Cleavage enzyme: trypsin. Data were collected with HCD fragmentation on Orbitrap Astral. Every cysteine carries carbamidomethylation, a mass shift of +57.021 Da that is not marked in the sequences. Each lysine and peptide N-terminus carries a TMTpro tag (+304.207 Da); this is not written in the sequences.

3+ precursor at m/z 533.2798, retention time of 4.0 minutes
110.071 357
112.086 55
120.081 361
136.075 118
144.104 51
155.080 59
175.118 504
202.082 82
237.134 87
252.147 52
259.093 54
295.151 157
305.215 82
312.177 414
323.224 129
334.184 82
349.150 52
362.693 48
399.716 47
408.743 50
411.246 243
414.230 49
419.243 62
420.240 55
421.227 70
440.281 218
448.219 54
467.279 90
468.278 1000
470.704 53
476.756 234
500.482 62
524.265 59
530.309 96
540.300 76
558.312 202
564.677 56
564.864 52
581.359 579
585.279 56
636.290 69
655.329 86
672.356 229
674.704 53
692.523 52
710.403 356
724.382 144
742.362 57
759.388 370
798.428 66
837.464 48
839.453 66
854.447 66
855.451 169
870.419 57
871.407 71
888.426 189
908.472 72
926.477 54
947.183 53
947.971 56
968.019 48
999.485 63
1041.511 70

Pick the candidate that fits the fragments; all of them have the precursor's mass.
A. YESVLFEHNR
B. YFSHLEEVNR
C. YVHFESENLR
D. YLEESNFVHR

Candidate D. Matches among the b and y ions: 3 for A, 6 for B, 2 for C and 12 for D.

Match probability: 0.99
Fragment matches:
y1: 175.12
y2: 312.18
y3: 411.25
y4: 558.31
y5: 672.36
y6: 759.39
y7: 888.43
b1: 468.28
b2: 581.36
b3: 710.40
b4: 839.45
b5: 926.48
y2-NH3: 295.15
y4-H2O: 540.30
y5-NH3: 655.33
y6-NH3: 742.36
y7-H2O: 870.42
y7-NH3: 871.41
b5-H2O: 908.47
a1: 440.28
internal-SN: 202.08
internal-VH: 237.13
internal-EE: 259.09
internal-SNF: 349.15
internal-SNFV: 448.22
imm. H: 110.07
imm. R-NH3: 112.09
imm. F: 120.08
imm. Y: 136.08
intact tag: 305.22